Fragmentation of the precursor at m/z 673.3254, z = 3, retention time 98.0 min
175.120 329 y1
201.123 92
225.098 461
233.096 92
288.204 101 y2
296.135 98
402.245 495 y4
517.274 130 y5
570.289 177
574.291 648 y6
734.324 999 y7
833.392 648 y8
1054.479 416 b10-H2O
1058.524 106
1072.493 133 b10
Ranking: {"LTFGHC[Carbamidomethyl]SPATIVC[Carbamidomethyl]GN[Deamidated]GGIR": 0.90}
Formula: C85H136N26O27S2 | Calculated mass: 2016.9510 Da | Explained intensity: 79% | Bond coverage: 8 of 18 | From protein: C-type LECtin (hrg-11.2, Q19853) | Location: 1469-1487 | Precursor neutral mass: 2016.954 Da

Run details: In terms of species, the sample is from Caenorhabditis elegans. The sample: material: whole animals, neuronal proteins labelled by TurboID; genotype: pan-neuronal pkc-1(A160E) gain of function; pan-neuronal TurboID; time: young adult; extract: streptavidin-enriched proteins, total peptides. The peptides result from digestion with trypsin. The measurements used Q Exactive HF as the mass spectrometer and HCD for fragmentation.